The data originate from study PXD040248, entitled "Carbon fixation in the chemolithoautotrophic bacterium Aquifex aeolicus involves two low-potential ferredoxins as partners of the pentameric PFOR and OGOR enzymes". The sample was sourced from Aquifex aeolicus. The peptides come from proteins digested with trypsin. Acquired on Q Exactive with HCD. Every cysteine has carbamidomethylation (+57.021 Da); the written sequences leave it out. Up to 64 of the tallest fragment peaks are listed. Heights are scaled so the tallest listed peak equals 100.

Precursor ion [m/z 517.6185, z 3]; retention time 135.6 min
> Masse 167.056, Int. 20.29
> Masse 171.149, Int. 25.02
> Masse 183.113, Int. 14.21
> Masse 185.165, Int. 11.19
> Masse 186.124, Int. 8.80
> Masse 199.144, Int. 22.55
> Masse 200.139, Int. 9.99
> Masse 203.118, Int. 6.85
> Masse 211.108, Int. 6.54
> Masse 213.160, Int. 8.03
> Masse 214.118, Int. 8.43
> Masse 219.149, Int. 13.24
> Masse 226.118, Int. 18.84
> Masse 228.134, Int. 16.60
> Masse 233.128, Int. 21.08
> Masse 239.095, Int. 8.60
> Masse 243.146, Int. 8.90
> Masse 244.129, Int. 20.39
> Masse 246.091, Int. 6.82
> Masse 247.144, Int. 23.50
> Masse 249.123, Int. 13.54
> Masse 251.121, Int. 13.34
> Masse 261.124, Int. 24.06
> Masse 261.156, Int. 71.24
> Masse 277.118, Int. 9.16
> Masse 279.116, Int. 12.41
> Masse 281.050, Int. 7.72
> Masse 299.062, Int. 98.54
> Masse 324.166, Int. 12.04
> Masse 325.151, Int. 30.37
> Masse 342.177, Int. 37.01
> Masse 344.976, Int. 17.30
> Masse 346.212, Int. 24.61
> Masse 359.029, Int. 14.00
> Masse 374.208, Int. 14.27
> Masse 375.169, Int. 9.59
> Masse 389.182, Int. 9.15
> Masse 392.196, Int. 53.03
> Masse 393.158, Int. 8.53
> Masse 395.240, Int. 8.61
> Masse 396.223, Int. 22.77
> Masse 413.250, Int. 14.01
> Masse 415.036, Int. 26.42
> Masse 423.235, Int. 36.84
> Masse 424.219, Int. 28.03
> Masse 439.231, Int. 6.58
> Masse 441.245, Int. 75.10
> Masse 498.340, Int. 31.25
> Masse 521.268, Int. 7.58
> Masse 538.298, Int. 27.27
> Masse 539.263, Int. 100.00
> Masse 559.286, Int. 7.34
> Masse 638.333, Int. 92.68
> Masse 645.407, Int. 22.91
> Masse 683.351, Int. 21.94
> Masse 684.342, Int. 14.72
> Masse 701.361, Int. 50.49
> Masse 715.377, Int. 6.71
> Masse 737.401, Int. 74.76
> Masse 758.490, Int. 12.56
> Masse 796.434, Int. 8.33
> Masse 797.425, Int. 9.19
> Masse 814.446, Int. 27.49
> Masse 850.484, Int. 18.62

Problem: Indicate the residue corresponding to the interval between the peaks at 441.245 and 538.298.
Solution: With a residue mass of 97.053, proline (P) matches the gap of 97.053.

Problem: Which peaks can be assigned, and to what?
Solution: y2 +NK = 261.156, y3 +M = 392.196, y4 +F = 539.263, y5 +V = 638.333, y6 +V = 737.401, y7 +I = 850.484, b2 +QV = 228.134, b3 +N = 342.177, b4 +V = 441.245, b5 +P = 538.298, b6 +Y = 701.361, b7 +I = 814.446, y2-H2O = 243.146, y2-NH3 = 244.129, y3-NH3 = 375.169, b2-NH3 = 211.108, b3-H2O = 324.166, b3-NH3 = 325.151, b4-H2O = 423.235, b4-NH3 = 424.219, b5-NH3 = 521.268, b6-H2O = 683.351, b7-H2O = 796.434, b7-NH3 = 797.425, a2 = 200.139, a4 = 413.250, internal VV-CO = 171.149, internal IV-CO = 185.165, internal VN-CO = 186.124, internal VV = 199.144, internal IV = 213.160, internal VN = 214.118, internal VF-CO = 219.149, internal PY-CO = 233.128, internal MN = 246.091, internal VF = 247.144, internal FM-CO = 251.121, internal PY = 261.124, internal FM = 279.116, internal VVF = 346.212, internal PYI = 374.208, internal FMN = 393.158

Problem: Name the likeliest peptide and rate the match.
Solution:
- QVNVPYIVVFMNK | almost certain, 99%

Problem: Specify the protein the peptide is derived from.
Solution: Elongation factor Tu (tufA, O66429), residues 129 to 141.

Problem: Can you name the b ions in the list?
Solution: b2, b3, b4, b5, b6 and b7.